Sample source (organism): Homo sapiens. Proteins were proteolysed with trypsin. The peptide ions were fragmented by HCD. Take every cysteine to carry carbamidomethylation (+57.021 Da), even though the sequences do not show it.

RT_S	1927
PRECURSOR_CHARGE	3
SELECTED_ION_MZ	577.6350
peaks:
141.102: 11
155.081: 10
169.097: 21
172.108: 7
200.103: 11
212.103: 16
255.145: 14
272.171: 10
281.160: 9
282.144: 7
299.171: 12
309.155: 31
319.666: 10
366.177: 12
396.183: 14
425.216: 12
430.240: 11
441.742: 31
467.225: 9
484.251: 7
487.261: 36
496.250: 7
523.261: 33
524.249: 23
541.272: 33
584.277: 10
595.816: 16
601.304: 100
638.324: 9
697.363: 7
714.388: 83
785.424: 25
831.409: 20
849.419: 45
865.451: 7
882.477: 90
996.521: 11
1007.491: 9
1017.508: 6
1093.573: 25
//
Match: QAVGGAGPPNPAINGSAPR (confident, 99%)
Mods: none | Molecular formula: C73H119N25O24 | Calculated mass: 1729.8860 Da | Precursor mass error: -1.6 ppm | Protein: SHC-transforming protein 1 (SHC1, P29353) | Neutral mass: 1729.883 Da | Residues whose order the peaks leave open: Q1-A2, G4-A6, P18-R19
Fragment ions: 601.304 (y6) | 882.477 (y9) | 714.388 (y7) | 849.419 (b10) | 487.261 (y5) | 541.272 (b7) | 523.261 (b7-H2O) | 309.155 (PPN internal) | 441.742 (y9++) | 785.424 (y8) | 1093.573 (y11) | 524.249 (b7-NH3) | 169.097 (PA internal) | 831.409 (b10-H2O) | 595.816 (y12++) | 212.103 (PN internal) | 396.183 (b5-NH3) | 255.145 (y2-NH3) | 366.177 (GPPN internal) | 299.171 (b3) | 430.240 (y4) | 200.103 (b2) | 141.102 (PA-CO internal) | 996.521 (y10) | 155.081 (GP internal) | 272.171 (y2) | 584.277 (y6-NH3) | 467.225 (b6-NH3) | 281.160 (b3-H2O) | 638.324 (b8) | 172.108 (y3++) | 282.144 (b3-NH3) | 865.451 (y9-NH3) | 484.251 (b6) | 697.363 (y7-NH3) | 1017.508 (b12)